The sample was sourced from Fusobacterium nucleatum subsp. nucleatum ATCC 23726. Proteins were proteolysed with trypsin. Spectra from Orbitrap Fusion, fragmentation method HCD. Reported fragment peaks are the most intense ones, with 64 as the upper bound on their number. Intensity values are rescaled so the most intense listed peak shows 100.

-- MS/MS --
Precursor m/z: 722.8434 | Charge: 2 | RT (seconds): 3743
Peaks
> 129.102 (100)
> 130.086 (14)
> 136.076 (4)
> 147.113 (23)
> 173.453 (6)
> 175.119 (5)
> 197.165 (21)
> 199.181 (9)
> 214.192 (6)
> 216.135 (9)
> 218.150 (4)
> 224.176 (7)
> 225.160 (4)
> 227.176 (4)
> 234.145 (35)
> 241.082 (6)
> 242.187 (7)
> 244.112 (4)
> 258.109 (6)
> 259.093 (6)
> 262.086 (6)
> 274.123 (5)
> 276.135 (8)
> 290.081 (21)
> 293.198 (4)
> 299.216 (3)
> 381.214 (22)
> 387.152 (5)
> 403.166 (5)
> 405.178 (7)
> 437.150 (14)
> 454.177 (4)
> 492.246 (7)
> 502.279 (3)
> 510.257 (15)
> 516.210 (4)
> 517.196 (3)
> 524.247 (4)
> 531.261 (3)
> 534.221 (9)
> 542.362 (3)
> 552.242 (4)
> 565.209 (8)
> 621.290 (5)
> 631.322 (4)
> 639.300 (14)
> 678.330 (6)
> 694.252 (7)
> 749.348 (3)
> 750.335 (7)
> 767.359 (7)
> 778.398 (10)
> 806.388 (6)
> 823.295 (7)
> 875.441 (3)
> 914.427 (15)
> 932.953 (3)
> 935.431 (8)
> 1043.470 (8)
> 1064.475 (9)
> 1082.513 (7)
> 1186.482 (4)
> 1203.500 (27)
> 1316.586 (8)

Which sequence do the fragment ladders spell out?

Precursor at m/z 722.8434 and 2+, hence neutral mass 1443.672 Da.

y fragments, read from the C-terminus, starting with one water and one proton (19.018):
y1 147.113: +128.095 = K
y2 234.145: +87.032 = S
y3 381.214: +147.069 = F
y4 510.257: +129.043 = E
y5 639.300: +129.043 = E
y6 767.359: +128.059 = Q
y7 914.427: +147.068 = F
y8 1043.470: +129.043 = E
y9 1203.500: +160.030 = C(+57.02)
y10 1316.586: +113.086 = L/I
Delta mass, final y ion to intact peptide (MH+): 128.09 = K

With a proton (1.007) as the starting point, the b ladder from the N-terminus reads:
b2 242.187: +241.180 = a mass that would fit K + L/I
b4 531.261: +289.074 = a mass that would fit C(+57.02) + E
b5 678.330: +147.069 = F
b6 806.388: +128.058 = Q
b7 935.431: +129.043 = E
b8 1064.475: +129.044 = E
Remainder from the last b ion to MH+ minus water: 362.19 = a gap that this step does not resolve

Record: peptide KIC[+57.0215]EFQEEFSK, matched; mass 1443.670 Da, calculated. Caveat: nothing in these steps tells L from I.

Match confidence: very high
Ions assigned:
m/z 147.113: y1
m/z 234.145: y2
m/z 381.214: y3
m/z 510.257: y4
m/z 639.300: y5
m/z 767.359: y6
m/z 914.427: y7
m/z 1043.470: y8
m/z 1203.500: y9
m/z 1316.586: y10
m/z 242.187: b2
m/z 531.261: b4
m/z 678.330: b5
m/z 806.388: b6
m/z 935.431: b7
m/z 1064.475: b8
m/z 129.102: y1-H2O
m/z 130.086: y1-NH3
m/z 216.135: y2-H2O
m/z 492.246: y4-H2O
m/z 621.290: y5-H2O
m/z 749.348: y6-H2O
m/z 750.335: y6-NH3
m/z 1186.482: y9-NH3
m/z 224.176: b2-H2O
m/z 225.160: b2-NH3
m/z 214.192: a2
m/z 778.398: a6
m/z 241.082: int(EE-H2O)
m/z 258.109: int(QE)
m/z 259.093: int(EE)
m/z 262.086: int(C[+57.0215]E-CO)
m/z 274.123: int(IC[+57.0215])
m/z 276.135: int(FQ)
m/z 290.081: int(C[+57.0215]E)
m/z 387.152: int(QEE)
m/z 403.166: int(IC[+57.0215]E)
m/z 405.178: int(EFQ)
m/z 437.150: int(C[+57.0215]EF)
m/z 534.221: int(EFQE)
m/z 565.209: int(C[+57.0215]EFQ)